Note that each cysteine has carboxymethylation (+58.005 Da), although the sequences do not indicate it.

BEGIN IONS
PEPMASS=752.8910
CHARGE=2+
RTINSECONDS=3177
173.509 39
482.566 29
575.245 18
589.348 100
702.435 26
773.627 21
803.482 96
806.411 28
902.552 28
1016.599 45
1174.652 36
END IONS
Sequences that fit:
* GDASGTNVTLPAVFR | 90%
PTMs: none | Calculated monoisotopic mass: 1503.7682 Da | Precursor error: -0.5 ppm | Matched intensity: 63% | Backbone bonds with an ion: 5 of 14 | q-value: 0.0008 | Measured neutral mass: 1503.767 Da | Order not fixed by the main ion series: G1-T6, P11-R15
Fragment assignments:
mz,ion
589.348,y_5
702.435,y_6
803.482,y_7
902.552,y_8
1016.599,y_9

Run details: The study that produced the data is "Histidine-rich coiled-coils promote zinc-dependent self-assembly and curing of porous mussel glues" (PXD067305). Organism of origin: Mytilus edulis. Enzyme: trypsin. Data acquired on Orbitrap Fusion.